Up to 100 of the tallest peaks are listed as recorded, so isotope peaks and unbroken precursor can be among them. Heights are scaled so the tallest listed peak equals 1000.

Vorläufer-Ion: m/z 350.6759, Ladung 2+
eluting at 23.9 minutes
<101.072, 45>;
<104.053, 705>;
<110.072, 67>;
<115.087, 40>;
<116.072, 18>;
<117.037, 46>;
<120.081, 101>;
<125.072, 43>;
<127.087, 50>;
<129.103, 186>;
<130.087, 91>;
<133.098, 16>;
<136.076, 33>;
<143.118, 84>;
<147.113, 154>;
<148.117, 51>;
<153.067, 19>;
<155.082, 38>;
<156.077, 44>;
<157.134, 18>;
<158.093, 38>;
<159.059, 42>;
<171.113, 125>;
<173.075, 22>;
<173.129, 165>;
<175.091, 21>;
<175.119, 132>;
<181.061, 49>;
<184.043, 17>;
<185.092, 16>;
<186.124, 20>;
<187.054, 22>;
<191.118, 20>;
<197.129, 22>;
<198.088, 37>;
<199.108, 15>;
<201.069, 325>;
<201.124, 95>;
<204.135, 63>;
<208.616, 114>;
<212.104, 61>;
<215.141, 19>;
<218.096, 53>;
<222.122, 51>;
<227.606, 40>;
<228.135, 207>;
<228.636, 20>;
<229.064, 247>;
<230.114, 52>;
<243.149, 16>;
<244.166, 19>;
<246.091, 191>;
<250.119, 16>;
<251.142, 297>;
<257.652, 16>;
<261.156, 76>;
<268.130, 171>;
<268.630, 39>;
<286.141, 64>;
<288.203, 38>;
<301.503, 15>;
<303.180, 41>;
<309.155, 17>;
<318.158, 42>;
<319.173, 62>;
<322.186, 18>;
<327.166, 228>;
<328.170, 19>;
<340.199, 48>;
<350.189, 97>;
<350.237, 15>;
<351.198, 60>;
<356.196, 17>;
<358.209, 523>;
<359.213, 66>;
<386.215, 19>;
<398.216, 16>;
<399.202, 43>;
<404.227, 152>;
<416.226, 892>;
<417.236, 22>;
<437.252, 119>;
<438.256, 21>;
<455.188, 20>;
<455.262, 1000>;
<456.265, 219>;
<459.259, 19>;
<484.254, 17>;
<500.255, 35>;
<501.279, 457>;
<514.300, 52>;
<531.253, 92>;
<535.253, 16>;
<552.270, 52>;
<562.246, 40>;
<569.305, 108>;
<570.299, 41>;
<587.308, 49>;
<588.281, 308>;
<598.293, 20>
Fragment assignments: y(1) +K = 147.113; y(2) +G = 204.135; y(3) +G = 261.156; y(4) +P = 358.209; y(5) +P = 455.262; y(5)^2 = 228.135; y(6) +N = 569.305; b(2) +MN = 246.091; y(1)-18 = 129.103; y(1)-17 = 130.087; y(2)-18 = 186.124; y(4)-18 = 340.199; b(2)-17 = 229.064; a(2) = 218.096; int. PGG = 212.104; int. NPP = 309.155; imm(M) = 104.053; y(5)^2+i = 228.636; y(4)+i = 359.213; y(5)+i = 456.265
Interpretation: MNPPGGK
Reliability: 98%
Runners-up: -
Modified residues: none; Formula: C29H49N9O9S; Theoretical neutral mass: 699.3374 Da; Precursor error: -0.2 ppm; Intensity explained: 41%; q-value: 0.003; Neutral mass: 699.337 Da

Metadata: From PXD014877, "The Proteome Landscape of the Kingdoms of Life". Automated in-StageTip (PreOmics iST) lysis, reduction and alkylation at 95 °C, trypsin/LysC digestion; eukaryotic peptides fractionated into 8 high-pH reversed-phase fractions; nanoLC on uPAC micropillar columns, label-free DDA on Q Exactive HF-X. Conditions of this sample: organism: Gallus gallus; fraction: high-pH fraction 7. Digest: trypsin. Method used for fragmentation: HCD.